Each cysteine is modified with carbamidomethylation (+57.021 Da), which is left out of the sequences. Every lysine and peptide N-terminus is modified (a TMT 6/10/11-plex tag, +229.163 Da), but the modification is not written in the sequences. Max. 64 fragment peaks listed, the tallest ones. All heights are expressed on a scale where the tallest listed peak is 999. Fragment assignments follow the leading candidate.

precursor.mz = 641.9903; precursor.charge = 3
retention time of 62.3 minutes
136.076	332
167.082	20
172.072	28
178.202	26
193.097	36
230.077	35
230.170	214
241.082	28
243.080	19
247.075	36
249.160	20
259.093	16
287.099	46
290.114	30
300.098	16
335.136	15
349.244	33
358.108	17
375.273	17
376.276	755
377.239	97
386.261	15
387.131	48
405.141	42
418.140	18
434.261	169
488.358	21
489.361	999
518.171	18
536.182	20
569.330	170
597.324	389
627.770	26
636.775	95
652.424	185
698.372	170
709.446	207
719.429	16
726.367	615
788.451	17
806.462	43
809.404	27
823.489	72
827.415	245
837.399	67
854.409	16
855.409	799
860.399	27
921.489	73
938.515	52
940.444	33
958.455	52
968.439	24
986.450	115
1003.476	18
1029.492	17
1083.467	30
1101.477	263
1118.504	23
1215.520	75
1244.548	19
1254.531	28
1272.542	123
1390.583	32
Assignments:
136.076: Y immonium
172.072: int NG
230.077: int DN
230.170: intact tag
241.082: int EE-H2O
247.075: int MD
259.093: int EE
287.099: int DNG
335.136: int NGY
349.244: a1
376.276: y1
377.239: b1
418.140: int MDNG
434.261: b2
489.361: y2
569.330: a3
597.324: b3
652.424: y3
698.372: a4
709.446: y4
726.367: b4
806.462: y5-NH3
823.489: y5
827.415: a5
837.399: b5-H2O
855.409: b5
921.489: y6-NH3
938.515: y6
958.455: a6
968.439: b6-H2O
986.450: b6
1083.467: b7-H2O
1101.477: b7
1215.520: b8
1244.548: a9
1254.531: b9-H2O
1272.542: b9
Match: FGYEEMDNGYLK
Estimated confidence: 0.99
Could also be: none in contention
Modifications: only the fixed ones
Matched intensity: 90%
Backbone bonds with an ion: 11 of 11
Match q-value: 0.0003
Precursor neutral mass: 1922.949 Da

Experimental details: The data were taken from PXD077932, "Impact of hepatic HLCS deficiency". The origin of the sample is Mus musculus. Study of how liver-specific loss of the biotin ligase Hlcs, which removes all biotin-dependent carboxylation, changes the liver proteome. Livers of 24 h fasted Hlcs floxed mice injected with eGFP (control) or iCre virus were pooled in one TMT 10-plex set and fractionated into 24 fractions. Experimental condition: run type: fraction series; material: liver; genotype: Hlcs floxed; time: 24 h fasted; tmt mix: eGFP-injected control and iCre-injected Hlcs liver knockout; fraction: 3. Protease: trypsin. Peptides were fragmented with HCD and the spectra were recorded on Orbitrap Fusion Lumos.